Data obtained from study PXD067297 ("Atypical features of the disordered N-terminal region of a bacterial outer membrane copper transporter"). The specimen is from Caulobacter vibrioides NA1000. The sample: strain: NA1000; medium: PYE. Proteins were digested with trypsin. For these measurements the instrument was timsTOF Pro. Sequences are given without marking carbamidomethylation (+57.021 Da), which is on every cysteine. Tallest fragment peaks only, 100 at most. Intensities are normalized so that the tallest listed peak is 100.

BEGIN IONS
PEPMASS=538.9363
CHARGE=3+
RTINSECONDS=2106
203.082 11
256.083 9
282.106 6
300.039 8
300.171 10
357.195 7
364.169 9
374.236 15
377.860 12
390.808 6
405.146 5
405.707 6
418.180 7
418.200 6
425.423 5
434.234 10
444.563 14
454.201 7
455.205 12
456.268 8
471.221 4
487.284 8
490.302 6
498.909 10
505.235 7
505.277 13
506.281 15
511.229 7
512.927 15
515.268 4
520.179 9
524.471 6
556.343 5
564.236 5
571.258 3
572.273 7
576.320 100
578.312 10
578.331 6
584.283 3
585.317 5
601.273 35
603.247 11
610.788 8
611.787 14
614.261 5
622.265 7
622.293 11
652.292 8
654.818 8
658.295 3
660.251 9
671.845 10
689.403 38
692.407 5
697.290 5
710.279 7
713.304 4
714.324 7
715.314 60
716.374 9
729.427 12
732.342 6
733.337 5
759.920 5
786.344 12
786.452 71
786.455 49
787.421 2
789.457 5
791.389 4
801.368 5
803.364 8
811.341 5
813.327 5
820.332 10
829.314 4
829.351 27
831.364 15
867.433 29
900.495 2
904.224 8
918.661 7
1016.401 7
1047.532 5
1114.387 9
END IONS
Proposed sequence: AHGSTFGGNPLAMAVGK (prob. 0.99)
Elemental formula: C70H111N21O21S
Explained intensity: 36%
Backbone bonds with an ion: 9 of 16
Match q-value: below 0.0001
Fragment ions: 374.236 [y(4)]; 454.201 [b(5)]; 505.277 [y(5)]; 576.320 [y(6)]; 601.273 [b(6)]; 658.295 [b(7)]; 689.403 [y(7)]; 715.314 [b(8)]; 786.455 [y(8)]; 801.368 [a(9)]; 811.341 [b(9)-H2O]; 829.351 [b(9)]; 900.495 [y(9)]